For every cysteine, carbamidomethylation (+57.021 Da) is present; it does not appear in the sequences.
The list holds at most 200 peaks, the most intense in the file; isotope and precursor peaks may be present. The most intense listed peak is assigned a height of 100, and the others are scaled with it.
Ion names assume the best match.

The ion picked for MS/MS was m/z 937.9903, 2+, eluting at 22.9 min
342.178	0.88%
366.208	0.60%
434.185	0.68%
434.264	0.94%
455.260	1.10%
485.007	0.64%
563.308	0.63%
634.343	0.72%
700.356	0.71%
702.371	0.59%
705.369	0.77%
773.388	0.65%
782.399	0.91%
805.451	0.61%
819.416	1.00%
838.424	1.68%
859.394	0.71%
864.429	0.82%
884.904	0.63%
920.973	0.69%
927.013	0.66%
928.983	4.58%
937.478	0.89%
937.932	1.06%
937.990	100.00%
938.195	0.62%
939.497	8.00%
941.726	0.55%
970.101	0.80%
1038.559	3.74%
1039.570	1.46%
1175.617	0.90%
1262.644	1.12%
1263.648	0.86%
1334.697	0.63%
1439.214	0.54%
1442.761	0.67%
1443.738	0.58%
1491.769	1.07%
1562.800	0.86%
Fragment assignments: 366.208 [b4-18], 434.264 [y4], 455.260 [b5], 563.308 [y5], 634.343 [y6], 700.356 [b8], 705.369 [y7], 773.388 [y16-17^2], 819.416 [b9-18], 928.983 [prec-18^2], 937.990 [prec^2], 1038.559 [y10], 1039.570 [y10+i], 1175.617 [y11], 1262.644 [y12], 1263.648 [y12+i], 1491.769 [y15], 1562.800 [y16]
Best hit: AQIAASASHPHVAAESLSK
Certainty: confident, 99%
Molecular formula: C80H131N25O27
Monoisotopic mass: 1873.9646 Da
Matched intensity: 84%
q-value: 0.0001

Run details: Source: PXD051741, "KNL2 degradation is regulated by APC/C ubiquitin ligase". The sample derives from Arabidopsis thaliana. Experimental condition: extract: IgG bead affinity purification, in-gel tryptic digest. For digestion, trypsin was used. Acquired on maXis.